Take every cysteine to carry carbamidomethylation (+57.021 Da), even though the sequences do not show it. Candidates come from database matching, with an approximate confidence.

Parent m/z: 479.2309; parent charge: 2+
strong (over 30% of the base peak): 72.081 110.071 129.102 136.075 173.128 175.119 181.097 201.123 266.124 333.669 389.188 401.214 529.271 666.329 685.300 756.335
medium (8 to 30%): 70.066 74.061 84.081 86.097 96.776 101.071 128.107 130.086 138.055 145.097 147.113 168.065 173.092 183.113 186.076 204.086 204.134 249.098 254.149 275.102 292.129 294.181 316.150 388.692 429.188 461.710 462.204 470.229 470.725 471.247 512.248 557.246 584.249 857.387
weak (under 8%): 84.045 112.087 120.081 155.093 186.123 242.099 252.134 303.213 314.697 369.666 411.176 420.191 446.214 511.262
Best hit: YQHQPER - confident, 98%
Mods: none; Calculated monoisotopic mass: 956.4464 Da; Explained intensity: 49%; Bonds covered: 4 of 6; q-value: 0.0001; Observed mass: 956.447 Da; Residues whose order the peaks leave open: Y1-Q2, P5-E6
Peak annotations: 175.119 y1, 401.214 y3, 529.271 y4, 666.329 y5, 333.669 y5^2, 292.129 b2, 429.188 b3, 557.246 b4, 511.262 y4-H2O, 512.248 y4-NH3, 388.692 y6-H2O^2, 389.188 y6-NH3^2, 275.102 b2-NH3, 411.176 b3-H2O, 470.229 parent-H2O^2, 266.124 internal QH, 70.066 immonium P, 84.045 immonium E-H2O, 101.071 immonium Q, 110.071 immonium H, 112.087 immonium R-NH3, 136.075 immonium Y

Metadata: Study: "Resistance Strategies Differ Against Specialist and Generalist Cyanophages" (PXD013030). The sample: organism: Synechococcus; treatment: cyanophage infection. Digestion protease: trypsin. Instrument: Q Exactive, HCD.